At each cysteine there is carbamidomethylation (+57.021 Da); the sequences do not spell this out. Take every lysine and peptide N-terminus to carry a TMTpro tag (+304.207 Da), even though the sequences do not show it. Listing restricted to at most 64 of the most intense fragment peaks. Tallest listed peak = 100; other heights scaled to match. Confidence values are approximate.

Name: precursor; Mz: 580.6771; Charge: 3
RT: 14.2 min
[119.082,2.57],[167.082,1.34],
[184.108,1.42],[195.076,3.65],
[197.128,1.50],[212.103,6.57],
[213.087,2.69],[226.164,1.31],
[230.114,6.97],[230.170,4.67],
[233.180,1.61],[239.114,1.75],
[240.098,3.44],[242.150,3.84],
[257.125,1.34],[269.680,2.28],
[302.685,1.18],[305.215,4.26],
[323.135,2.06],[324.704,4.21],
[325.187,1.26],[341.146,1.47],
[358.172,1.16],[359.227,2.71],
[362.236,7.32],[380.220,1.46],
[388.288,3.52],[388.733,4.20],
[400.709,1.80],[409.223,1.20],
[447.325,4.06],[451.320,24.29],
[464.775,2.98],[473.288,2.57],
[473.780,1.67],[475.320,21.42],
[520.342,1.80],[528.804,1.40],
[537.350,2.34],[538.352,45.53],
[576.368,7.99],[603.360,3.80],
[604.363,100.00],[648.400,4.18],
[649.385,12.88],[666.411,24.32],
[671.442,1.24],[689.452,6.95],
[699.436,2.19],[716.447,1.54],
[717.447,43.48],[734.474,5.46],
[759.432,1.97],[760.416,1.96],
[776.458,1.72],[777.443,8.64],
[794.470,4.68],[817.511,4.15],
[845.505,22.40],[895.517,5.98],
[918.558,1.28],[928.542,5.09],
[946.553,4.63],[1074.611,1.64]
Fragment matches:
| m/z | ion |
|---|---|
| 451.320 | y1 |
| 226.164 | y1^2 |
| 538.352 | y2 |
| 269.680 | y2^2 |
| 666.411 | y3 |
| 794.470 | y4 |
| 895.517 | y5 |
| 362.236 | b1 |
| 475.320 | b2 |
| 604.363 | b3 |
| 717.447 | b4 |
| 845.505 | b5 |
| 946.553 | b6 |
| 1074.611 | b7 |
| 520.342 | y2-H2O |
| 648.400 | y3-H2O |
| 649.385 | y3-NH3 |
| 324.704 | y3-H2O^2 |
| 776.458 | y4-H2O |
| 777.443 | y4-NH3 |
| 388.733 | y4-H2O^2 |
| 699.436 | b4-H2O |
| 928.542 | b6-H2O |
| 447.325 | a2 |
| 576.368 | a3 |
| 689.452 | a4 |
| 817.511 | a5 |
| 918.558 | a6 |
| 212.103 | int. QT-H2O |
| 230.114 | int. QT |
| 242.150 | int. LQ |
| 257.125 | int. QQ |
| 358.172 | int. QTQ |
| 305.215 | intact tag |
Candidate sequences:
#1 GLELQTQQSK [99%]
Mods: only the fixed ones | Molecular formula: C63[13C]14H132N16[15N]4O24 | Precursor error: +1.2 ppm | Explained intensity: 86% | Protein: Presequence protease, mitochondrial (Pitrm1, Q8K411) | Position in protein: 541-550 | Species: Mus musculus | Measured neutral mass: 1739.009 Da

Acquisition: Sampled organism(s): Mus musculus. The sample: multiplex: pooled TMTpro-16plex channels of mixed experimental conditions. Protease: trypsin. Acquisition details: instrument Orbitrap Eclipse, fragmentation HCD.